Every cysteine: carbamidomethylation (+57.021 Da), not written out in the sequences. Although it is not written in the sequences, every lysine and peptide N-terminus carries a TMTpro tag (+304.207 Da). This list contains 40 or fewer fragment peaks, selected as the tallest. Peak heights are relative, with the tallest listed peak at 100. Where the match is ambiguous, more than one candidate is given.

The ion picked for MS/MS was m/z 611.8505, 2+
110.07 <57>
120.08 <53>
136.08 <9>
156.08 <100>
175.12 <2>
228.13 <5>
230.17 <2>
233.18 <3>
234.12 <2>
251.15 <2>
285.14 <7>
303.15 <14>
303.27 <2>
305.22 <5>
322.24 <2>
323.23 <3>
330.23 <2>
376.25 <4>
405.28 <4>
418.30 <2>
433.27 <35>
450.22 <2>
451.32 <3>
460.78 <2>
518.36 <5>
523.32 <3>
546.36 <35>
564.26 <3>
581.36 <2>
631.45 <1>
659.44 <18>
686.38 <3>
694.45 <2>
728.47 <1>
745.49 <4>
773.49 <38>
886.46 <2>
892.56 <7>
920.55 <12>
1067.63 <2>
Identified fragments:
| m/z | ion |
|---|---|
| 110.07 | Imm-H |
| 120.08 | Imm-F |
| 156.08 | y(1) |
| 228.13 | int(LN) |
| 285.14 | y(2)-18 |
| 303.15 | y(2) |
| 305.22 | cleaved tag |
| 405.28 | a(1) |
| 433.27 | b(1) |
| 450.22 | y(3) |
| 518.36 | a(2) |
| 546.36 | b(2) |
| 564.26 | y(4) |
| 631.45 | a(3) |
| 659.44 | b(3) |
| 745.49 | a(4) |
| 773.49 | b(4) |
| 892.56 | a(5) |
| 920.55 | b(5) |
| 1067.63 | b(6) |
Putative peptide: QILNFFH
Estimated probability: 0.99
Not ruled out: none
Calculated mass: 1221.6831 Da | Bonds covered: 6 of 6 | Protein's organism: Homo sapiens

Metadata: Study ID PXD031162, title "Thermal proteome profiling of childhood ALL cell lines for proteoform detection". The sample analysed here came from Homo sapiens. Sample details: material: cells; health: childhood B cell precursor acute lymphoblastic leukemia; extract: soluble protein after heat treatment; fraction: 55. Digestion: trypsin. Fragmentation was carried out by HCD, with Q Exactive HF as the instrument.